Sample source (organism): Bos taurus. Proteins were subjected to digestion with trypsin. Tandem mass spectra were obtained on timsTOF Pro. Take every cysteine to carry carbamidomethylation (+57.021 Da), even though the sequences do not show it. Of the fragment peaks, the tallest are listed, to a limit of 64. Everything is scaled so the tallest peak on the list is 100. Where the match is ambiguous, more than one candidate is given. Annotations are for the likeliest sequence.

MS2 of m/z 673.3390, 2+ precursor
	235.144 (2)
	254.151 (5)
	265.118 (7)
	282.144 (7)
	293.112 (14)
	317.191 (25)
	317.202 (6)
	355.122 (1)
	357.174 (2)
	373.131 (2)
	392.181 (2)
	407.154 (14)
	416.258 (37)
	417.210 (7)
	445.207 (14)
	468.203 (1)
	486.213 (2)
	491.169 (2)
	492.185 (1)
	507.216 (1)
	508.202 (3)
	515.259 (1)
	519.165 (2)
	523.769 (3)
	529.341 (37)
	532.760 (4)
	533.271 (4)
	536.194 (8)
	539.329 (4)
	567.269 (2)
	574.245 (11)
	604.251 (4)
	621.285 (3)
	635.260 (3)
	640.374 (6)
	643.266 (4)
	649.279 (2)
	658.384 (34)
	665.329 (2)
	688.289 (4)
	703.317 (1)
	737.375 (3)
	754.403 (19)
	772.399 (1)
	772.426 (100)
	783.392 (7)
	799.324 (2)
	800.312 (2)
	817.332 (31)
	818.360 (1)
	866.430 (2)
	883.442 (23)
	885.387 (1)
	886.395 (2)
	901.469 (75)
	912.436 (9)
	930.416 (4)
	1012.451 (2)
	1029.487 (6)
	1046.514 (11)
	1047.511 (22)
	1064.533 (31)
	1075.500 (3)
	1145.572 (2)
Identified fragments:
y3	317.19
y4	416.26
y5	529.34
y6	658.38
y7	772.43
y8	901.47
y9	1064.53
b3	282.14
b4	445.21
b5	574.25
b6	688.29
b7	817.33
b8	930.42
b9	1029.49
y6-H2O	640.37
y9-H2O	1046.51
y9-NH3	1047.51
y9-H2O(2+)	523.77
b3-NH3	265.12
b7-H2O	799.32
b7-NH3	800.31
b9-NH3	1012.45
a3	254.15
a4	417.21
int(YE)	293.11
int(ENE-H2O)	355.12
int(NEL)	357.17
int(ENE)	373.13
int(VYE)	392.18
int(YEN)	407.15
int(ENEL)	486.21
int(YENE)	536.19
Suggested sequence: (pyro)-QAVYENELVAAR
Confidence: firm, 99%
Chemical formula: C59H92N16O20
Theoretical neutral mass: 1344.6674 Da
Error: -2.9 ppm
Backbone bonds with an ion: 7 of 11
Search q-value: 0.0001
Measured neutral mass: 1344.663 Da